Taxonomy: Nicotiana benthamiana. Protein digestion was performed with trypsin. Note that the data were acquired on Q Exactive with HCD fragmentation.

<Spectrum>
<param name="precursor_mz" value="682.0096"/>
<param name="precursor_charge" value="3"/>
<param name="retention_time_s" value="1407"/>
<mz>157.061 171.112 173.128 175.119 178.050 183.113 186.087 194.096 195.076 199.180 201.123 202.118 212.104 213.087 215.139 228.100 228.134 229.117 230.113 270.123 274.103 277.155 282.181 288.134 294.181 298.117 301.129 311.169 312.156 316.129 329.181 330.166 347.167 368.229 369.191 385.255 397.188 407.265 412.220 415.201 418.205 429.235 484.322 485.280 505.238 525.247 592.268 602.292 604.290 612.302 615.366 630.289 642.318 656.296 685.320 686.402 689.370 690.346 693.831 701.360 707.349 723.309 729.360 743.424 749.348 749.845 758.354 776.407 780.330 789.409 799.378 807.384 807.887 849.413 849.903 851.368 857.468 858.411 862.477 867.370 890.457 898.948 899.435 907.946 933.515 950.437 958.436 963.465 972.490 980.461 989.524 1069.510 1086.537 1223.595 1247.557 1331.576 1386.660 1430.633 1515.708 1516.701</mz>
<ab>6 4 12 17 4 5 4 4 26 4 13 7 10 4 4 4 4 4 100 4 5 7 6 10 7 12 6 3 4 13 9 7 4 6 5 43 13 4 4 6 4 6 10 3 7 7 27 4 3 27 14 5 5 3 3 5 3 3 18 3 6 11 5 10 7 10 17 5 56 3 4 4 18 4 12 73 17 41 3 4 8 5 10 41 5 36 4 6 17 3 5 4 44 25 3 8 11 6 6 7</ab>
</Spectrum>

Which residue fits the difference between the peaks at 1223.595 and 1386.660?
Spacing 163.065 -> tyrosine (Y), residue mass 163.063.

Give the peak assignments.
175.119 y1; 385.255 y3; 484.322 y4; 615.366 y5; 686.402 y6; 743.424 y7; 857.468 y8; 429.235 y8++; 972.490 y9; 1086.537 y10; 1223.595 y11; 612.302 y11++; 1386.660 y12; 693.831 y12++; 1515.708 y13; 758.354 y13++; 807.887 y14++; 858.411 y15++; 907.946 y16++; 230.113 b2; 329.181 b3; 368.229 y3-NH3; 1069.510 y10-NH3; 685.320 y12-NH3++; 749.348 y13-H2O++; 749.845 y13-NH3++; 799.378 y14-NH3++; 849.413 y15-H2O++; 849.903 y15-NH3++; 898.948 y16-H2O++; 899.435 y16-NH3++; 963.465 y17-NH3++; 212.104 b2-H2O; 213.087 b2-NH3; 311.169 b3-H2O; 312.156 b3-NH3; 412.220 b4-H2O; 202.118 a2; 173.128 int. VT-CO; 183.113 int. VT-H2O; 201.123 int. VT; 228.134 int. QV; 229.117 int. VE; 301.129 int. YH; 330.166 int. TVE; 1516.701 y13 iso1

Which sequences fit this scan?
* TQVTVEYHNDNGAMVPLR: 0.90

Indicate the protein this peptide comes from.
S-adenosylmethionine synthase (LOC104223225, A0A1U7W6T8, Nicotiana sylvestris), residues 170 to 187 (shared; other genes: 1).